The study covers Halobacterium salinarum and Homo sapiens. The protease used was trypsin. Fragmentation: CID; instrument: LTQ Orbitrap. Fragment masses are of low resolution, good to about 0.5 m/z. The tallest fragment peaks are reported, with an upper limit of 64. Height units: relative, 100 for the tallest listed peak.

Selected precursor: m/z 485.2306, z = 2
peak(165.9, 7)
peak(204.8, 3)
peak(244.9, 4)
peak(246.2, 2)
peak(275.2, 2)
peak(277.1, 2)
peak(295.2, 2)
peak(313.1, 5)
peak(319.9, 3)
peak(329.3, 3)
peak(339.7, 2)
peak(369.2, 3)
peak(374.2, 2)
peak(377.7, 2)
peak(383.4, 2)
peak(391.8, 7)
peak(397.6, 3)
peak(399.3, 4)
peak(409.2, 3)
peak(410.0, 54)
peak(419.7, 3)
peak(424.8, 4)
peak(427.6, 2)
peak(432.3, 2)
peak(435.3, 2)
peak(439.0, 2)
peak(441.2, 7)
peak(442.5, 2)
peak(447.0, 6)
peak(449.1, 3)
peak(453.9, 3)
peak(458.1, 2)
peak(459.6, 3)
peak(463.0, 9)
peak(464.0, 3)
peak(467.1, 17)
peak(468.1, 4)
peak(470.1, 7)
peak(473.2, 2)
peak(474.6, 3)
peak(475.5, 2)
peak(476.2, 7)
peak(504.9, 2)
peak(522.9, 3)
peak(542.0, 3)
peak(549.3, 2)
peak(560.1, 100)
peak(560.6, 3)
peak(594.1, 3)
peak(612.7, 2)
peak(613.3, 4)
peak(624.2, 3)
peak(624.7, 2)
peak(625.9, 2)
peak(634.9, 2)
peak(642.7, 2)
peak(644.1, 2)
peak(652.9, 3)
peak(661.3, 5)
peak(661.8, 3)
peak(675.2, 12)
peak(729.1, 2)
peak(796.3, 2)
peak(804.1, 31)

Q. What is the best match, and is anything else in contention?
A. FLDALDEF
Confidence: probable

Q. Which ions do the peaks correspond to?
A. 165.9 = y1 | 410.0 = y3 | 560.1 = b5 | 594.1 = y5 | 675.2 = b6 | 804.1 = b7

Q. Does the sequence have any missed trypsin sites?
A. Zero missed sites.

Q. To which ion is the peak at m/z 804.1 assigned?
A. The identity of the m/z 804.1 peak is b7: the first 7 residues (FLDALDE), charge 1+.

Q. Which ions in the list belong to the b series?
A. b5, b6 and b7.

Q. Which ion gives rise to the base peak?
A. You are looking at b5 at m/z 560.1, which corresponds to the first 5 residues (FLDAL), charge 1+.